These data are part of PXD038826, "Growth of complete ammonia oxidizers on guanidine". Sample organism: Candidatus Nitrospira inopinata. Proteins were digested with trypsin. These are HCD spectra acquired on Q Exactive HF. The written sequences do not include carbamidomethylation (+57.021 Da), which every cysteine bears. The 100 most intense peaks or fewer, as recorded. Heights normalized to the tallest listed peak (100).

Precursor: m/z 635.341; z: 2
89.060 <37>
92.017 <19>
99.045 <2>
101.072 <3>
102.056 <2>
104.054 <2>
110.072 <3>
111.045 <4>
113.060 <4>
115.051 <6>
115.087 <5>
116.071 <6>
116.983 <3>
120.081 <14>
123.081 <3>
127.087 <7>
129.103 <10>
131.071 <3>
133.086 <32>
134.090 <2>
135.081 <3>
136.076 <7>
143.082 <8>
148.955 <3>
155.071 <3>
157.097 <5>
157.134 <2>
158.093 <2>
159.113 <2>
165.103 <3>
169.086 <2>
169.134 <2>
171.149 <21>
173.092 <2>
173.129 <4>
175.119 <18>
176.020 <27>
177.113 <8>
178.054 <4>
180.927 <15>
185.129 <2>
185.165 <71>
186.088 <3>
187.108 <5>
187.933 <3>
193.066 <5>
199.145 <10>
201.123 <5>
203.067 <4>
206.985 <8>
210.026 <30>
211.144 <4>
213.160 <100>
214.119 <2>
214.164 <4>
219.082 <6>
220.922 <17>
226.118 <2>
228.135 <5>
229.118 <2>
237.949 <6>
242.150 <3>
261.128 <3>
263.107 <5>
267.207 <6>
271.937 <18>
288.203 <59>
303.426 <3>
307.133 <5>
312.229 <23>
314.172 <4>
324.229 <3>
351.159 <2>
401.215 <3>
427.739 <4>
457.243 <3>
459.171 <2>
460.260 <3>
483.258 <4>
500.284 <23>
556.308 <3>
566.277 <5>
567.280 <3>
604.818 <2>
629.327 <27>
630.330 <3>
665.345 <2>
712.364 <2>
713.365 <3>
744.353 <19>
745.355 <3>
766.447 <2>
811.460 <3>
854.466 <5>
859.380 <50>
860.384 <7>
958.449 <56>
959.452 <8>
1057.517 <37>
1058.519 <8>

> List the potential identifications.
VLVVDDEPDIR
Match confidence: 99%
Close rivals: nothing close

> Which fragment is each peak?
y1 at 175.119, y2 at 288.203, y4 at 500.284, y5 at 629.327, y6 at 744.353, y7 at 859.380, y8 at 958.449, y9 at 1057.517, b2 at 213.160, b3 at 312.229, y1-NH3 at 158.093, y4-NH3 at 483.258, a2 at 185.165, int(VV-CO) at 171.149, int(VV) at 199.145, int(DI-CO) at 201.123, int(DI) at 229.118, int(VVD) at 314.172, int(VDDE) at 459.171, immonium E at 102.056, b2 isotope at 214.164, y5 isotope at 630.330, y6 isotope at 745.355, y7 isotope at 860.384, y8 isotope at 959.452, y9 isotope at 1058.519

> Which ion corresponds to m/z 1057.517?
At m/z 1057.517: y9, corresponding to the last 9 residues (VVDDEPDIR), charge 1+.

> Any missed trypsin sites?
None present.

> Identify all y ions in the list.
y1, y2, y4, y5, y6, y7, y8 and y9.